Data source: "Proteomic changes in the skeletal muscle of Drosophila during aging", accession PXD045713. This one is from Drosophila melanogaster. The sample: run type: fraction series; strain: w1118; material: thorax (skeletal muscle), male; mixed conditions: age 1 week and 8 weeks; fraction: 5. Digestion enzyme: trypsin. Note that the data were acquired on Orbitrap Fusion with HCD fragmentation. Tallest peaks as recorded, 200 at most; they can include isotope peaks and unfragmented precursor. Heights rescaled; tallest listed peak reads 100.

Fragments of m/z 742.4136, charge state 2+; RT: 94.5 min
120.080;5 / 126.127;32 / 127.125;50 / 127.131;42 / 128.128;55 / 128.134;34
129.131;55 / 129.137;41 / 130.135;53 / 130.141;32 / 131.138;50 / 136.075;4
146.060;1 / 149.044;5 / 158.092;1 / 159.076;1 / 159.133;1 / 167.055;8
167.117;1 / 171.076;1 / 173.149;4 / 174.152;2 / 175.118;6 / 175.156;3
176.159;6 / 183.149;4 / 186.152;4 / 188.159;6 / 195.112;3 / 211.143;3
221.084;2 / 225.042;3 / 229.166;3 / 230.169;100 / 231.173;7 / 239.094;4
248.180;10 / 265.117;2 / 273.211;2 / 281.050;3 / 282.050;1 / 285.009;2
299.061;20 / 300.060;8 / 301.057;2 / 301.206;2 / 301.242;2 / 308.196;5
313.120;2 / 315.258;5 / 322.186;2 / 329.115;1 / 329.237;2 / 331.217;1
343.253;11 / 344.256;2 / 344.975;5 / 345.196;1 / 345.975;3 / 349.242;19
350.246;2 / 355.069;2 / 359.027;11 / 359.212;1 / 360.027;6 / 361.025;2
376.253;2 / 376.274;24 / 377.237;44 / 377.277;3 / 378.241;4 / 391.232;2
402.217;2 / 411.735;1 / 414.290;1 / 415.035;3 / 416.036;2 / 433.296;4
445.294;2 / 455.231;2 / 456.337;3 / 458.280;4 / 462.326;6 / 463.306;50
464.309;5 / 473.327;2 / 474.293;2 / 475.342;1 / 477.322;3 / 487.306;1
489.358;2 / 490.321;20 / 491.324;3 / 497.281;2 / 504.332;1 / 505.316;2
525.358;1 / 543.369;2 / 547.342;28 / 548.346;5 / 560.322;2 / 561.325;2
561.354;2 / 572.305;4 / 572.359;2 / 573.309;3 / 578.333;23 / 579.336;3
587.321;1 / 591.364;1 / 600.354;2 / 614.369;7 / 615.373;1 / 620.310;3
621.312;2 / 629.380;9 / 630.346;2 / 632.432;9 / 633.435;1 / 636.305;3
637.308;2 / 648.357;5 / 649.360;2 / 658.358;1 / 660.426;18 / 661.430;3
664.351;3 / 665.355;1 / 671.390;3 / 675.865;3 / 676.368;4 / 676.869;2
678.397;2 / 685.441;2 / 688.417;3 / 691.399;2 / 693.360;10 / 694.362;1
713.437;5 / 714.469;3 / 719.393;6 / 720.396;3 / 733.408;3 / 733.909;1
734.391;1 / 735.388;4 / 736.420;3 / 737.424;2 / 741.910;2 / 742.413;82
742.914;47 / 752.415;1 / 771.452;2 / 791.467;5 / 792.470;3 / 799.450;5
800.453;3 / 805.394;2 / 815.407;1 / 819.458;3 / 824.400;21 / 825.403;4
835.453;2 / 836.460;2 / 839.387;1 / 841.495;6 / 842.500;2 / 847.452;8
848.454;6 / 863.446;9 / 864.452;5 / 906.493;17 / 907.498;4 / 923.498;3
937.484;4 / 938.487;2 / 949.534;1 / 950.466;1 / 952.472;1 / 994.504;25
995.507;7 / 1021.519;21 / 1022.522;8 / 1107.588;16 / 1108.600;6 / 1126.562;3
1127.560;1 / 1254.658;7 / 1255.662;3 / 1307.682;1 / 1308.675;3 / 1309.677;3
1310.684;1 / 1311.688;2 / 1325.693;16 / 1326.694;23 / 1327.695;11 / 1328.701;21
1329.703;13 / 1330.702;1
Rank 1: [TMT6plex]-FLGIMDDSK[TMT6plex]
Conf.: secure, 99%
Modifications: a TMT 6/10/11-plex tag on the N-terminus and a TMT 6/10/11-plex tag on K9
Elemental formula: C61[13C]8H112N12[15N]2O19S
Theoretical neutral mass: 1482.8158 Da
Matched intensity: 68%
Bond coverage: 8 of 8
Protein: RE10231p (Dmel\CG4658, Q9VL57)
Precursor neutral mass: 1482.813 Da
Assignments:
230.169	whole tag
742.413	prec 2+
129.131	reporter ion
128.128	reporter ion
130.135	reporter ion
463.306	y2
127.125	reporter ion
131.138	reporter ion
742.914	prec 2+ 13C
377.237	b1
127.131	reporter ion
129.137	reporter ion
128.134	reporter ion
130.141	reporter ion
126.127	reporter ion
547.342	b3
994.504	y7
376.274	y1
578.333	y3
1021.519	b7
824.400	y5
490.321	b2
349.242	a1
660.426	b4
906.493	b6
1107.588	y8
693.360	y4
632.432	a4
1022.522	b7 13C
231.173	whole tag 13C
995.507	y7 13C
462.326	a2
1108.600	y8 13C
791.467	b5
120.080	imm F
464.309	y2 13C
548.346	b3 13C
937.484	y6
825.403	y5 13C
907.498	b6 13C
378.241	b1 13C
661.430	b4 13C
377.277	y1 13C
491.324	b2 13C
792.470	b5 13C
733.408	prec-H2O 2+
579.336	y3 13C
350.246	a1 13C
445.294	y2-H2O
938.487	y6 13C
560.322	y3-H2O
633.435	a4 13C
694.362	y4 13C
733.909	prec-H2O 2+ 13C